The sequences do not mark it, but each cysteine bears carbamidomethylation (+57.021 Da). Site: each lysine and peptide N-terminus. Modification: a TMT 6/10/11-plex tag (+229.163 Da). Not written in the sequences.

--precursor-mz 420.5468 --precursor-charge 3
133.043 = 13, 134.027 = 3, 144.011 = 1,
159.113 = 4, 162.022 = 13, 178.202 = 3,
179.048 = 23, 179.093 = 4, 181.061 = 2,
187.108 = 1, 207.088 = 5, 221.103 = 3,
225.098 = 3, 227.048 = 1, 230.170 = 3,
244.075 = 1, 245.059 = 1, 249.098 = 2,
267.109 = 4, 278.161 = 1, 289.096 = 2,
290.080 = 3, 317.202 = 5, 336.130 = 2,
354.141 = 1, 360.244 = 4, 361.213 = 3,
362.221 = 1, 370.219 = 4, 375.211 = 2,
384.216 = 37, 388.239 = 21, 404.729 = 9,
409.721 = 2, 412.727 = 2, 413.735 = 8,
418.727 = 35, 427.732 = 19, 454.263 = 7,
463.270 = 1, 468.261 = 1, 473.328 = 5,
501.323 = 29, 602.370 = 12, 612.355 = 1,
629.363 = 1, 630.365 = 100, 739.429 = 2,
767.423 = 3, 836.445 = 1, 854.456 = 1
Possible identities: {"SALEHSVQC": "high"}
Modified residues: only the fixed ones
Molecular formula: C49[13C]4H87N14[15N]O18S
Theoretical neutral mass: 1258.6179 Da
Precursor error: +0.6 ppm
Explained intensity: 83%
Backbone bonds with an ion: 7 of 8
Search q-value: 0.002
Species: Mus musculus
Neutral mass: 1258.619 Da
Order not shown by the fragments: V7-Q8
Assigned peaks:
630.365 b4
384.216 b5++
418.727 b6-H2O++
501.323 b3
179.048 y1
388.239 b2
427.732 b6++
133.043 Imm-C(cam)
602.370 a4
473.328 a3
317.202 b1
207.088 int(HS-H2O)
360.244 a2
159.113 int(SV-CO)
267.109 int(EH)
290.080 y2-NH3
225.098 int(HS)
230.170 tag ion
767.423 b5
249.098 int(EH-H2O)
289.096 y2-H2O
375.211 b5-H2O++
336.130 int(EHS-H2O)
739.429 a5
468.261 b7-H2O++
836.445 b6-H2O
612.355 b4-H2O
854.456 b6
354.141 int(EHS)
187.108 int(SV)

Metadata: The sample originates from Mus musculus. Cleavage enzyme: trypsin. Mass spectrometer: Orbitrap Fusion Lumos. Fragmentation method: HCD.